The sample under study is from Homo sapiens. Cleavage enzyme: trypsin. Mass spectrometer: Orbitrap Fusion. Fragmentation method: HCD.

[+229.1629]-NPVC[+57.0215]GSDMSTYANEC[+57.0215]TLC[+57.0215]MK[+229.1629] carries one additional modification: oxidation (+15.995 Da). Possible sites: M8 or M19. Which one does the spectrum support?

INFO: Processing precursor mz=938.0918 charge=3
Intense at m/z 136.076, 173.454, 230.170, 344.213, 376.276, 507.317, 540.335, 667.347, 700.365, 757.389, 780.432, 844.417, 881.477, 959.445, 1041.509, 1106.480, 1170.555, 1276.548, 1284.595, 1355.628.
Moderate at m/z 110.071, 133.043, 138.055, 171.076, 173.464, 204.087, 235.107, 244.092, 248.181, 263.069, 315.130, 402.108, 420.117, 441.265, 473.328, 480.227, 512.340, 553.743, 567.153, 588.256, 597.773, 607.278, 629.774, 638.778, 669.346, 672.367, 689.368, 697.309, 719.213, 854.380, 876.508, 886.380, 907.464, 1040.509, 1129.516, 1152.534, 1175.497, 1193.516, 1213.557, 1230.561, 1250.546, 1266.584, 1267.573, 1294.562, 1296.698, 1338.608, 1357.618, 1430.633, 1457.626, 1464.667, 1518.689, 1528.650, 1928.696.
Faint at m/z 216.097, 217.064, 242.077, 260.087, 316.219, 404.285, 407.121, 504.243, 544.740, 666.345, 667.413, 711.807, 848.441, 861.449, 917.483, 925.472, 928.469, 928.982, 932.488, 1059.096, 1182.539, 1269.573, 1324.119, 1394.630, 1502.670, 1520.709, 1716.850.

Modification site M8, peptide [+229.1629]-NPVC[+57.0215]GSDM[+15.9949]STYANEC[+57.0215]TLC[+57.0215]MK[+229.1629]. The evidence from y2 at 507.317, y3 at 667.347 and y6 at 1041.509 fits M8 and not M19.

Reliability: secure, 99%
Peak identities: Imm-C(cam) (133.043), Imm-Y (136.076), int NE-CO (216.097), whole tag (230.170), int YA (235.107), int GSD-H2O (242.077), int NE (244.092), int GSD (260.087), int DM[+15.9949] (263.069), int ANE (315.130), a1 (316.219), b1 (344.213), y1 (376.276), int GSDM[+15.9949] (407.121), int C[+57.0215]GSD (420.117), b2 (441.265), y2 (507.317), a3 (512.340), b3 (540.335), y3 (667.347), a4 (672.367), b4 (700.365), b5 (757.389), y4 (780.432), b6 (844.417), y5 (881.477), b7 (959.445), y6 (1041.509), b8 (1106.480), b9-CH4SO (1129.516), y7-H2O (1152.534), y7 (1170.555), b9-H2O (1175.497), b9 (1193.516), b10-CH4SO (1230.561), y8-H2O (1266.584), y8-NH3 (1267.573), b10-H2O (1276.548), y8 (1284.595), b10 (1294.562), y9-NH3 (1338.608), y9 (1355.628), b11 (1457.626), b12-CH4SO (1464.667), y10 (1518.689), b12 (1528.650)